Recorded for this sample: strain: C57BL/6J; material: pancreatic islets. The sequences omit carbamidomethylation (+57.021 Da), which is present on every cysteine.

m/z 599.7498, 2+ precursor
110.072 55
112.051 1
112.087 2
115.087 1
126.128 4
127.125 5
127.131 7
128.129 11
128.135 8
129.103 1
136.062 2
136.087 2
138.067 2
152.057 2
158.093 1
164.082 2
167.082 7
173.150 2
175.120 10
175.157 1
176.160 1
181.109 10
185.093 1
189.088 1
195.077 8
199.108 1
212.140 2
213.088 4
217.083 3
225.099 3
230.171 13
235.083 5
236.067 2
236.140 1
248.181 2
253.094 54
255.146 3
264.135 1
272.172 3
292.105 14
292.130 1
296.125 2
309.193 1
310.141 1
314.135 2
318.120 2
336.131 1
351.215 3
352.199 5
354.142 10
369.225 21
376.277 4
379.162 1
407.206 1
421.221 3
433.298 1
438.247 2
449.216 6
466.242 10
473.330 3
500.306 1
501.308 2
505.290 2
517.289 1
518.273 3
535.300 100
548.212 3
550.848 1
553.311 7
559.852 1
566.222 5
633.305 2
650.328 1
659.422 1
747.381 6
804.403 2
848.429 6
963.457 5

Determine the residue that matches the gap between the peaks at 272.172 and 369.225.
Difference 97.053, in line with proline (P) (residue mass 97.053).

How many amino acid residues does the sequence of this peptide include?
Residue count: 10.

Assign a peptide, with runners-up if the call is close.
HDTPDPS[+79.9663]PPR
Conf.: almost certain, 99%

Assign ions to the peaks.
175.120 is y1, 272.172 is y2, 369.225 is y3, 253.094 is b2, 354.142 is b3, 566.222 is b5, 158.093 is y1-NH3, 255.146 is y2-NH3, 351.215 is y3-H2O, 352.199 is y3-NH3, 438.247 is y4-H3PO4, 535.300 is y5-H3PO4, 650.328 is y6-H3PO4, 747.381 is y7-H3PO4, 848.429 is y8-H3PO4, 963.457 is y9-H3PO4, 235.083 is b2-H2O, 336.131 is b3-H2O, 548.212 is b5-H2O, 225.099 is a2, 185.093 is PD-CO internal, 189.088 is DT-CO internal, 199.108 is TP internal, 213.088 is PD internal, 217.083 is DT internal, 296.125 is DTP-H2O internal, 310.141 is PDP internal, 314.135 is DTP internal, 110.072 is imm H, 112.087 is imm R-NH3

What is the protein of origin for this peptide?
BUD13 homolog (Bud13, Q8R149), residues 142 to 151.